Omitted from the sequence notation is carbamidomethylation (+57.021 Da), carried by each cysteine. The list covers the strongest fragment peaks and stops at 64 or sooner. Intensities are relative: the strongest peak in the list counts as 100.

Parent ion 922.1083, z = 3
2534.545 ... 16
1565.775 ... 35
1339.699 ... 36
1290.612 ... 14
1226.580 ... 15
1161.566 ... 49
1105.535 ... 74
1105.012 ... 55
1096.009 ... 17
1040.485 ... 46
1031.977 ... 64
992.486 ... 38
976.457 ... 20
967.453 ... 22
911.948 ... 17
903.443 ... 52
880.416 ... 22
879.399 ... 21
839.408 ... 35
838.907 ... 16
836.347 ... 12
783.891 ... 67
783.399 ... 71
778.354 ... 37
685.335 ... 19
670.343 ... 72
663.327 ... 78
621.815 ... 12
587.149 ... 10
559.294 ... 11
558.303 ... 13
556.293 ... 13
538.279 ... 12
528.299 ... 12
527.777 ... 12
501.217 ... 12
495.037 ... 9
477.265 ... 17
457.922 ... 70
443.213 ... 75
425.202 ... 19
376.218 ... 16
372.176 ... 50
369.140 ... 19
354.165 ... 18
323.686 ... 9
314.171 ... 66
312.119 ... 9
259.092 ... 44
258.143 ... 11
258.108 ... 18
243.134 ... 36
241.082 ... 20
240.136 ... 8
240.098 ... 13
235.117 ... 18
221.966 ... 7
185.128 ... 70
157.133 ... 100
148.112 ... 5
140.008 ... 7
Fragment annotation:
376.218: y3 +TQK
477.265: y4 +T
663.327: y6 +GE
778.354: y7 +N[+0.9840]
879.399: y8 +T
992.486: y9 +L
621.815: y11^2 +HL
1339.699: y12 +P
670.343: y12^2
1565.775: y14 +PE
783.399: y14^2
911.948: y16^2 +QE
976.457: y17^2 +E
1040.485: y18^2 +Q
1105.012: y19^2 +E
1161.566: y20^2 +L
1290.612: y22^2 +EE
185.128: b2 +AL
314.171: b3 +E
443.213: b4 +E
556.293: b5 +L
685.335: b6 +E
258.143: y2-NH3
838.907: y15-H2O^2
839.408: y15-NH3^2
903.443: y16-NH3^2
967.453: y17-H2O^2
1031.977: y18-NH3^2
1096.009: y19-H2O^2
425.202: b4-H2O
538.279: b5-H2O
157.133: a2
528.299: a5
235.117: int PH
240.098: int EQ-H2O
241.082: int EE-H2O
243.134: int LE
258.108: int EQ
259.092: int EE
354.165: int LEE-H2O
372.176: int LEE
501.217: int EELE
Proposed sequence: ALEELEQEQEPEPHLLTN[+0.9840]GETTQK, 0.99
Calculated monoisotopic mass: 2763.3087 Da | Precursor error: -2.0 ppm | Bond coverage: 16 of 23 | From protein: Drebrin (DBN1, Q16643) | Taxon: Homo sapiens | Precursor neutral mass: 2763.303 Da

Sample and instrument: Sample: Homo sapiens. Sample details: strain: U2OS; material: whole cell lysate; method: SILAC (light vs heavy arginine), Q Exactive Top10 DDA. The data were collected using HCD fragmentation.